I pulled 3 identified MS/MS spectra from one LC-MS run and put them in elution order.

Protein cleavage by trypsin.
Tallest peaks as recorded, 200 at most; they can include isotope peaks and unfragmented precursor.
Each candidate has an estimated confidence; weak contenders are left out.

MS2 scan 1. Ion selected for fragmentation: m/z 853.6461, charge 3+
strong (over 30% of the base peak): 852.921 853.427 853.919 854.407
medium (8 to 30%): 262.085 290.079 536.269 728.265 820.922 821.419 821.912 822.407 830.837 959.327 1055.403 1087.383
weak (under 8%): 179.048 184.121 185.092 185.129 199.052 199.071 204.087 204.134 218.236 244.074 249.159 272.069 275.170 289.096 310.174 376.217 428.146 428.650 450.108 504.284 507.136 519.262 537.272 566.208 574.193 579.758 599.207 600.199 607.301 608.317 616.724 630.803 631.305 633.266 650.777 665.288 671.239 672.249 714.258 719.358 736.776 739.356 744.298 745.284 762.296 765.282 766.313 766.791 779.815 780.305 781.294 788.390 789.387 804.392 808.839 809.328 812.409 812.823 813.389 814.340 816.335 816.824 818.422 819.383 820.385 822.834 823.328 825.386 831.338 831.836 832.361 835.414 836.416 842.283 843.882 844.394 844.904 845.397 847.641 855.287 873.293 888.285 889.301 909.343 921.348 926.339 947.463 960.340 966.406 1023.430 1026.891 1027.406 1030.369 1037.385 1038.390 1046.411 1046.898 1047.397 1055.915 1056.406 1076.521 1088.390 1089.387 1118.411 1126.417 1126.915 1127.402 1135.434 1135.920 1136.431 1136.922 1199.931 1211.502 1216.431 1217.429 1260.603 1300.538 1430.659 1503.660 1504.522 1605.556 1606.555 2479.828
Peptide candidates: {"C[Carbamidomethyl]EC[Carbamidomethyl]GPGGHVTC[Carbamidomethyl]QEGAAC[Carbamidomethyl]GPHEEC[Carbamidomethyl]": 0.99}
PTMs: carbamidomethylation on C1, carbamidomethylation on C3, carbamidomethylation on C11, carbamidomethylation on C17 and carbamidomethylation on C23 | Monoisotopic mass: 2557.9137 Da | Share of listed intensity explained: 24% | Cleavage: one end was not made by the enzyme
Ion assignments: 179.048 = y1+; 574.193 = y4+; 671.239 = y5+; 728.265 = y6+; 888.285 = y7+; 959.327 = y8+; 1030.369 = y9+; 1087.383 = y10+; 1216.431 = y11+; 1504.522 = y13+; 1605.556 = y14+; 921.348 = y16++; 1026.891 = y19++; 1135.434 = y21++; 1199.931 = y22++; 290.079 = b2+; 450.108 = b3+; 507.136 = b4+; 855.287 = b8+; 428.146 = b8++; 1055.403 = b10+; 736.776 = b13++; 765.282 = b14++; 1126.417 = b21++; 1046.411 = y20-H2O++; 1046.898 = y20-NH3++; 1126.915 = y21-NH3++; 272.069 = b2-H2O+; 1037.385 = b10-H2O+; 599.207 = b11-H2O++; 262.085 = a2+; 1027.406 = a10+; 847.641 = parent-H2O+++; 289.096 = int(C[Carbamidomethyl]Q); 1038.390 = b10-H2O+ isotope; 1047.397 = y20-NH3++ isotope; 1056.406 = b10+ isotope; 1088.390 = y10+ isotope; 1089.387 = y10+ 2nd isotope; 1217.429 = y11+ isotope; 1606.555 = y14+ isotope

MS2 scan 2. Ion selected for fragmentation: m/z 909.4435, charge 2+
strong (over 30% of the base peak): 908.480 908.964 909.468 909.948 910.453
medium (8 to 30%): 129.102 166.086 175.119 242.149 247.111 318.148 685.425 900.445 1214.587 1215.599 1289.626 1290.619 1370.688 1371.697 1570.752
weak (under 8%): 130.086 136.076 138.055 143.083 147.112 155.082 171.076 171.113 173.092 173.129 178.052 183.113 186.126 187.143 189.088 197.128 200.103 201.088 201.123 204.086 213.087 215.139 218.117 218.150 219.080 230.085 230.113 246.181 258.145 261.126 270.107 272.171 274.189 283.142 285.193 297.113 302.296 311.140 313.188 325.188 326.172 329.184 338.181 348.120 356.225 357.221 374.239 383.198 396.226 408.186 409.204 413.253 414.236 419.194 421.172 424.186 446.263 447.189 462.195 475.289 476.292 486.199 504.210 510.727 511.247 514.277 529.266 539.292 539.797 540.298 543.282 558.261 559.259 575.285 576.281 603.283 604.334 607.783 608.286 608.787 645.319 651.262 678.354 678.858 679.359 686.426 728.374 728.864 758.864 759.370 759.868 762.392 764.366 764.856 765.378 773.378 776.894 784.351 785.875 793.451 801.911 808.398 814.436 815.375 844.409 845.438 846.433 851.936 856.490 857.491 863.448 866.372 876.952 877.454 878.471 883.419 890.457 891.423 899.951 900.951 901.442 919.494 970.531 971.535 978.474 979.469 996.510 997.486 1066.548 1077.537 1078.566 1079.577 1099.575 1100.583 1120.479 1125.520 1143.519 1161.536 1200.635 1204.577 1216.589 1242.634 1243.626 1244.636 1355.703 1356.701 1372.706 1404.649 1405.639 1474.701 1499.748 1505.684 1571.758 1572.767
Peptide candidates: {"VM[Oxidation]AEGVDENGNPITQVK isolated at M+1": 0.99}
PTMs: oxidation on M2 | Monoisotopic mass: 1815.8673 Da | Share of listed intensity explained: 22%
Ion assignments: 147.112 = y1+; 246.181 = y2+; 374.239 = y3+; 475.289 = y4+; 685.425 = y6+; 856.490 = y8+; 970.531 = y9+; 1099.575 = y10+; 1214.587 = y11+; 1370.688 = y13+; 1499.748 = y14+; 1570.752 = y15+; 247.111 = b2+; 318.148 = b3+; 447.189 = b4+; 504.210 = b5+; 603.283 = b6+; 129.102 = y1-H2O+; 130.086 = y1-NH3+; 183.113 = b2-CH4SO+; 486.199 = b5-H2O+; 419.194 = a4+; 575.285 = a6+; 325.188 = int(NPI); 329.184 = int(TQV); 348.120 = int(M[Oxidation]AE); 476.292 = y4+ isotope; 686.426 = y6+ isotope; 857.491 = y8+ isotope; 971.535 = y9+ isotope; 1100.583 = y10+ isotope; 1215.599 = y11+ isotope; 1371.697 = y13+ isotope; 1372.706 = y13+ 2nd isotope; 1571.758 = y15+ isotope; 1572.767 = y15+ 2nd isotope

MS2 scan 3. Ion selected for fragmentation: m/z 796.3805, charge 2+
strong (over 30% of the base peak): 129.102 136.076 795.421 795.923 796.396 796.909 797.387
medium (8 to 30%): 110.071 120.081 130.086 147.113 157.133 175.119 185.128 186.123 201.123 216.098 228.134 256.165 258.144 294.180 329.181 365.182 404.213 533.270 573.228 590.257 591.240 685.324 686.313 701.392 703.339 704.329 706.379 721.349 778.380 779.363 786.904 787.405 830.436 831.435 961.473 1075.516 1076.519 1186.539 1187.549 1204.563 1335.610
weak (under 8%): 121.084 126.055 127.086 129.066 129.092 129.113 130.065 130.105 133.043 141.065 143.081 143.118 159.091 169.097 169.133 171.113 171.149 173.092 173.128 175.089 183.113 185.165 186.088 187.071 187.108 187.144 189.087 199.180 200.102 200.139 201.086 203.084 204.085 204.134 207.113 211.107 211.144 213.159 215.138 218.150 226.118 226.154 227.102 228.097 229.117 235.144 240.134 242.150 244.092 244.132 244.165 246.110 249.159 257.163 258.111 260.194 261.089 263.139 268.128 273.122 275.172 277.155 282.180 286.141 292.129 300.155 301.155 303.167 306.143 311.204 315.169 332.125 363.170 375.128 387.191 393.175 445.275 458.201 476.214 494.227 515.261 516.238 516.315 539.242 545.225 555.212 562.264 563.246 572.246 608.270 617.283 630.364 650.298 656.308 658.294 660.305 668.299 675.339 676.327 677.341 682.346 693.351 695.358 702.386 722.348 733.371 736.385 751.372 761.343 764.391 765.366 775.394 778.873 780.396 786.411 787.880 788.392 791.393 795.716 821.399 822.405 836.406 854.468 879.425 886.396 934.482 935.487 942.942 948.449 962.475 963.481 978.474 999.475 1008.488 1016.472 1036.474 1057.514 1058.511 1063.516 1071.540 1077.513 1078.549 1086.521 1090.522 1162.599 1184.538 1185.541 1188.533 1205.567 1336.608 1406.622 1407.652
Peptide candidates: {"ALAMENMEANAGLQK isolated at M+1": 0.90}
PTMs: none | Monoisotopic mass: 1589.7542 Da | Share of listed intensity explained: 26%
Ion assignments: 147.113 = y1+; 275.172 = y2+; 445.275 = y4+; 516.315 = y5+; 630.364 = y6+; 701.392 = y7+; 830.436 = y8+; 961.473 = y9+; 1075.516 = y10+; 1204.563 = y11+; 1335.610 = y12+; 668.299 = y12++; 1406.622 = y13+; 185.128 = b2+; 256.165 = b3+; 129.102 = y1-H2O+; 130.086 = y1-NH3+; 257.163 = y2-H2O+; 258.144 = y2-NH3+; 1057.514 = y10-H2O+; 1186.539 = y11-H2O+; 157.133 = a2+; 242.150 = int(AGL); 332.125 = int(AME); 831.435 = y8+ isotope; 962.475 = y9+ isotope; 963.481 = y9+ 2nd isotope; 1058.511 = y10-H2O+ isotope; 1076.519 = y10+ isotope; 1077.513 = y10+ 2nd isotope; 1187.549 = y11-H2O+ isotope; 1205.567 = y11+ isotope; 1336.608 = y12+ isotope